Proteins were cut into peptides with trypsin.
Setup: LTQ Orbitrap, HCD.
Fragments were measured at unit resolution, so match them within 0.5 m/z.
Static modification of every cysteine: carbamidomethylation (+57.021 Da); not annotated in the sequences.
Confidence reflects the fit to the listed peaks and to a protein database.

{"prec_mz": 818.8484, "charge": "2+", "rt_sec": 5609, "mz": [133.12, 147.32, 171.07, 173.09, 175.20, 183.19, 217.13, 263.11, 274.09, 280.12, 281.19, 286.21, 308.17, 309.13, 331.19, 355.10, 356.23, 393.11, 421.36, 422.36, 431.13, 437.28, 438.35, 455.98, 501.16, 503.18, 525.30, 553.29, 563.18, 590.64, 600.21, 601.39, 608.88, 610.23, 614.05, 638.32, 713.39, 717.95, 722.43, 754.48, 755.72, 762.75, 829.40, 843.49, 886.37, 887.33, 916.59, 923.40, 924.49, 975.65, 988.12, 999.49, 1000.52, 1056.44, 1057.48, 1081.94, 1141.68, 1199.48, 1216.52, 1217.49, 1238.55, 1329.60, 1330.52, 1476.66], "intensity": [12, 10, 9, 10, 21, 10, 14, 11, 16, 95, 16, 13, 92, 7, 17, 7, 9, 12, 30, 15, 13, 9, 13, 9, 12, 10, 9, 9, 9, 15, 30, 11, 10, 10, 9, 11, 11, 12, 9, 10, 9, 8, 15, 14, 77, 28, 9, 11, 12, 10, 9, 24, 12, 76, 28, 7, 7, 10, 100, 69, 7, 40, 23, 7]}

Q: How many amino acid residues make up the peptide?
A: The peptide has 13 residues.

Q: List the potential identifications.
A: CFICGIGNDYFDR
P(correct): 99%
Could also be: -

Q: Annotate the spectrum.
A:
133.12,a1
175.20,y1
280.12,a2
308.17,b2
393.11,a3
421.36,b3
437.28,y3
553.29,a4
563.18,b4-18
600.21,y4
601.39,y4 M+1
608.88,y10^2+
610.23,a5
638.32,b5
829.40,y6
886.37,y7
887.33,y7 M+1
999.49,y8
1000.52,y8 M+1
1056.44,y9
1057.48,y9 M+1
1199.48,y10-17
1216.52,y10
1217.49,y10 M+1
1329.60,y11
1476.66,y12

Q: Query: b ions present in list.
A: b2, b3 and b5.